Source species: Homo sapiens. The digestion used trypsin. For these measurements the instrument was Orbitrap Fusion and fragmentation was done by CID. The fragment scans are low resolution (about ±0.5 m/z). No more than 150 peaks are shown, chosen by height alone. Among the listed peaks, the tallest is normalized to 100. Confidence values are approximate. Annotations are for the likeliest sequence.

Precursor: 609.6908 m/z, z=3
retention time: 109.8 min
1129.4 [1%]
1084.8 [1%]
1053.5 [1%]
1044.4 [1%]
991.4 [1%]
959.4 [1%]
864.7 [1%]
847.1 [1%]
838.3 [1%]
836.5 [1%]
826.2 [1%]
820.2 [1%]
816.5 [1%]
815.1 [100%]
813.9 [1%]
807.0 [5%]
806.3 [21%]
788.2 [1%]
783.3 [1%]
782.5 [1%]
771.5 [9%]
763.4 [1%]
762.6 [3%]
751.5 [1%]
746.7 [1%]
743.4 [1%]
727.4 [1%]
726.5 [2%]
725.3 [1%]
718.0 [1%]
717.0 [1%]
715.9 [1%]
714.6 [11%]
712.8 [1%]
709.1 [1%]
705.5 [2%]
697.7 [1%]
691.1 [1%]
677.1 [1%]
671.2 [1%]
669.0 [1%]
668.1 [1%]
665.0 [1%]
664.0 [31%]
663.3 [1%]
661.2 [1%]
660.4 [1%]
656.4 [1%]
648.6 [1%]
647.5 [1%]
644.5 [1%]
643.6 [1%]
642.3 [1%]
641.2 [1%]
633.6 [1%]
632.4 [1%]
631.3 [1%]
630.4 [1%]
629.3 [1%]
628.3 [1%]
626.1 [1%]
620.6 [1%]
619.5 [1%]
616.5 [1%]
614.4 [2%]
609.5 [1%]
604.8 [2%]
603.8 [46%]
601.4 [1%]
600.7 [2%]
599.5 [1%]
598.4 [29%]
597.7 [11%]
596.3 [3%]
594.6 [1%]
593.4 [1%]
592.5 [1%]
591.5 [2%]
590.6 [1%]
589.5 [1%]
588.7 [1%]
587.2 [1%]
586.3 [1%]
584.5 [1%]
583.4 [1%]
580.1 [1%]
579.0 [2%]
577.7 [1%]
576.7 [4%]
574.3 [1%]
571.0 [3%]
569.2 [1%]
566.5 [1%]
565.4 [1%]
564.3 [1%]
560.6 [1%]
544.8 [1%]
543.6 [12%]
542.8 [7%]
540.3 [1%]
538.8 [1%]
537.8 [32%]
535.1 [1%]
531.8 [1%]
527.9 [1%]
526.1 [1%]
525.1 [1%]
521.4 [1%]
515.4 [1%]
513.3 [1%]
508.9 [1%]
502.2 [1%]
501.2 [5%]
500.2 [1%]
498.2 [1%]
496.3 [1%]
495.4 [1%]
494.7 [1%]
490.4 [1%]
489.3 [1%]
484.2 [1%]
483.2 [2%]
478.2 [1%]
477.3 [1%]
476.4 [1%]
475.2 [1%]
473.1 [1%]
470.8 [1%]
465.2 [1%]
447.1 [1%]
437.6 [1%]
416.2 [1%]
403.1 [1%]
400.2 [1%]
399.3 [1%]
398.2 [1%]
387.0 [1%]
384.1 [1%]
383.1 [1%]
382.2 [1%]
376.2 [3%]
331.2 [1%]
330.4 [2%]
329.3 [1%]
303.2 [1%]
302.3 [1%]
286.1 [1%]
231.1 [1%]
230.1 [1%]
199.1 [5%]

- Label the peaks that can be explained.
  199.1 b2+ | 376.2 y1+ | 501.2 b5+ | 502.2 b5+ isotope | 537.8 y12-H2O+++ | 542.8 y7++ | 576.7 y13+++ | 596.3 b6-H2O+ | 598.4 y8-H2O++ | 603.8 p-H2O+++ | 664.0 y9++ | 714.6 y10++ | 762.6 y11-H2O++ | 771.5 y11++ | 806.3 y12-H2O++ or y12-NH3++ | 815.1 y12++

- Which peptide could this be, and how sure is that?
  VVSNTIEPLTLFHK[TMT6plex] [firm, 99%]

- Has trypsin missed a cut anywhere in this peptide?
  Missed sites: 0.

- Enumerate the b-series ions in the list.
  b2 and b5.

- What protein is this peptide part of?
  Microtubule-associated protein 1A (MAP1A, P78559), residues 179 to 192.

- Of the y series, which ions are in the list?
  y1, y7, y9, y10, y11, y12 and y13.